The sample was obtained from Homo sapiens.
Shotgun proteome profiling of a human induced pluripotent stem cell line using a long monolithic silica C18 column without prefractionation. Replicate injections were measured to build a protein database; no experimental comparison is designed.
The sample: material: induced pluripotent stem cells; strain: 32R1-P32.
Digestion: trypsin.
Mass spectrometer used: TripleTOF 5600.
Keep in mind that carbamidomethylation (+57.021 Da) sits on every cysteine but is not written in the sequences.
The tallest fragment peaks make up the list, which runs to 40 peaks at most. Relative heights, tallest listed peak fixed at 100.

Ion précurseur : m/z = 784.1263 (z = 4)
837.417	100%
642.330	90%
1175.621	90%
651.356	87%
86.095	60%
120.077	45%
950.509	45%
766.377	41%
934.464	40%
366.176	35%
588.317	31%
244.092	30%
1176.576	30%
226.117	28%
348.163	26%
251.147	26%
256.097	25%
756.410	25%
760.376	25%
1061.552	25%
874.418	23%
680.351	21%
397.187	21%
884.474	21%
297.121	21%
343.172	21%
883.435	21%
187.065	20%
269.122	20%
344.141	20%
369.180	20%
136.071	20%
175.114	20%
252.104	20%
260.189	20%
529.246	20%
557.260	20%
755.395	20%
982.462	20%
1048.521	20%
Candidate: HLDYLIQCTNEMNVNIPQLADSLFER 90%
Mods: only the fixed ones | Share of listed intensity explained: 55% | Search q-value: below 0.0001 | From protein: Phosphatidylinositol-binding clathrin assembly protein (PICALM, Q13492) | Organism: Homo sapiens | Observed mass: 3132.476 Da
Fragment annotation:
- 226.117: y3^2
- 651.356: y5
- 766.377: y6
- 837.417: y7
- 950.509: y8
- 1175.621: y10
- 588.317: y10^2
- 251.147: b2
- 366.176: b3
- 529.246: b4
- 642.330: b5
- 755.395: b6
- 1061.552: y9-NH3
- 348.163: b3-H2O
- 86.095: immonium L/I